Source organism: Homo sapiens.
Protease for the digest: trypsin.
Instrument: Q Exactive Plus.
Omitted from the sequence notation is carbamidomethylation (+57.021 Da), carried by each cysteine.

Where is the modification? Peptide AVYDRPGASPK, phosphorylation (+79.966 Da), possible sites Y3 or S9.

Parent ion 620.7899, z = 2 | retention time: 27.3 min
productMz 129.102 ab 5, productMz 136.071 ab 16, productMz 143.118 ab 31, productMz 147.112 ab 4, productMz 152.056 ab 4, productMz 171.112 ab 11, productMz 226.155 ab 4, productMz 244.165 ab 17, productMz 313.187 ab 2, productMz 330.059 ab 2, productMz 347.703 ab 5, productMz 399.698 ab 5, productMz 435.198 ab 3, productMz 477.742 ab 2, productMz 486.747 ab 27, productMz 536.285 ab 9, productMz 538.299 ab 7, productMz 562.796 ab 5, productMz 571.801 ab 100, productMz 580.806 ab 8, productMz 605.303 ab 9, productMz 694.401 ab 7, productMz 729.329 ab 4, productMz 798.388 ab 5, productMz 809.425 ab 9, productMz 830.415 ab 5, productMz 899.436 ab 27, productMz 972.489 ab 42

Position of the modification: S9. Written out: AVYDRPGAS[Phospho]PK. Fits S9, not Y3: b5 at 605.303 and b8 at 830.415.

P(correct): 99%
Fragment ions: y1-H2O 129.10; a2 143.12; y1 147.11; b2 171.11; y2-H2O 226.16; y2 244.17; y3-H3PO4 313.19; y7-H3PO4²⁺ 347.70; internal YDR 435.20; y9-H3PO4²⁺ 486.75; y10-H3PO4²⁺ 536.29; y6-H3PO4 538.30; precursor-H3PO4²⁺ 571.80; b5 605.30; y7-H3PO4 694.40; y8-H3PO4 809.43; b8 830.42; b9-H3PO4 899.44; y9-H3PO4 972.49